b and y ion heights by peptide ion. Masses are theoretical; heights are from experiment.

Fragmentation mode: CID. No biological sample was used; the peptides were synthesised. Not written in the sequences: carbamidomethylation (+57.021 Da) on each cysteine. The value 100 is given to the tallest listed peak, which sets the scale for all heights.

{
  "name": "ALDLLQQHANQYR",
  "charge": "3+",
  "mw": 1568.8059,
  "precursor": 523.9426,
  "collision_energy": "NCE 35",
  "msms": [[185.128, 27, "b2"], [300.155, 36, "b3"], [394.694, 9, "y6^2+"], [413.239, 27, "b4"], [458.723, 18, "y7^2+"], [579.294, 91, "y9^2+"], [580.284, 91, "y4"], [635.836, 100, "y10^2+"], [749.892, 9, "y12^2+"]]
}

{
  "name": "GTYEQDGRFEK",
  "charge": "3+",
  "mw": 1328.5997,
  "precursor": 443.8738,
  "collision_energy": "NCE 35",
  "msms": [[147.113, 1, "y1"], [159.076, 8, "b2"], [318.677, 42, "y5^2+"], [322.140, 2, "b3"], [376.190, 3, "y6^2+"], [423.224, 41, "y3"], [504.741, 29, "y8^2+"], [586.273, 100, "y9^2+"], [592.254, 4, "b10^2+"], [694.268, 2, "b6"]]
}

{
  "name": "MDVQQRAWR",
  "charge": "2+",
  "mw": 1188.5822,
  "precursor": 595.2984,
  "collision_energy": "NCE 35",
  "msms": [[175.119, 2, "y1"], [247.075, 2, "b2"], [361.198, 2, "y2"], [432.235, 3, "y3"], [472.265, 100, "y7^2+"], [758.361, 2, "b6"], [829.398, 2, "b7"], [1015.478, 6, "b8"]]
}

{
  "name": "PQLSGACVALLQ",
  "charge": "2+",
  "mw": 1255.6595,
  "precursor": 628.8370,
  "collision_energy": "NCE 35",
  "msms": [[226.119, 8, "b2"], [260.160, 54, "y2"], [339.203, 13, "b3"], [373.245, 21, "y3"], [426.235, 13, "b4"], [444.282, 62, "y4"], [483.256, 28, "b5"], [543.350, 31, "y5"], [554.293, 54, "b6"], [703.381, 46, "y6"], [714.324, 13, "b7"], [813.392, 85, "b8"], [831.439, 5, "y8"], [884.429, 51, "b9"], [918.471, 10, "y9"], [997.514, 92, "b10"], [1110.598, 100, "b11"]]
}

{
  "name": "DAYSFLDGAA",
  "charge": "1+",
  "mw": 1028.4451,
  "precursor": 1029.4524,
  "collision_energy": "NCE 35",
  "msms": [[584.235, 2, "b5"], [593.293, 2, "y6"], [680.325, 2, "y7"], [697.319, 8, "b6"], [812.346, 8, "b7"], [843.388, 3, "y8"], [869.368, 8, "b8"], [914.425, 7, "y9"], [940.405, 100, "b9"]]
}

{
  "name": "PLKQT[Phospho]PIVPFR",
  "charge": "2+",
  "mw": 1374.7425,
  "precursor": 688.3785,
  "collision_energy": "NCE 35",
  "msms": [[339.239, 4, "b3"], [419.240, 18, "y3"], [467.298, 3, "b4"], [518.309, 5, "y4"], [519.263, 1, "y8^2+"], [527.788, 1, "b9^2+"], [583.310, 11, "y9^2+"], [601.323, 2, "b10^2+"], [631.393, 10, "y5"], [639.852, 100, "y10^2+"], [648.312, 5, "b5"], [728.445, 31, "y6"], [858.448, 2, "b7"], [909.459, 2, "y7"], [957.517, 8, "b8"], [1037.518, 1, "y8"]]
}

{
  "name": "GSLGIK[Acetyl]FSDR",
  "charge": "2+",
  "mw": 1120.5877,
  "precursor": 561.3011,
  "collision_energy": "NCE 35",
  "msms": [[175.119, 3, "y1"], [258.145, 2, "b3"], [290.146, 13, "y2"], [315.166, 8, "b4"], [347.680, 2, "y5^2+"], [377.178, 25, "y3"], [404.222, 4, "y6^2+"], [428.250, 25, "b5"], [432.732, 10, "y7^2+"], [489.274, 50, "y8^2+"], [524.246, 62, "y4"], [532.790, 23, "y9^2+"], [598.356, 25, "b6"], [694.352, 100, "y5"], [745.424, 14, "b7"], [807.436, 16, "y6"], [832.456, 10, "b8"], [864.457, 47, "y7"], [947.483, 4, "b9"], [977.541, 2, "y8"]]
}

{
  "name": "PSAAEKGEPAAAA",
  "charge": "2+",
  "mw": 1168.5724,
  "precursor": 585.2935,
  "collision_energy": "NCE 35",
  "msms": [[232.129, 1, "y3"], [256.129, 2, "b3"], [327.166, 3, "b4"], [400.219, 16, "y5"], [422.214, 1, "y9^2+"], [434.214, 1, "b9^2+"], [456.209, 8, "b5"], [469.733, 5, "b10^2+"], [505.251, 47, "b11^2+"], [529.262, 1, "y6"], [536.767, 7, "y12^2+"], [540.770, 100, "b12^2+"], [641.325, 3, "b7"], [714.378, 2, "y8"], [770.368, 23, "b8"], [843.421, 4, "y9"], [867.421, 2, "b9"], [914.458, 2, "y10"], [938.458, 5, "b10"], [985.495, 4, "y11"], [1009.495, 9, "b11"]]
}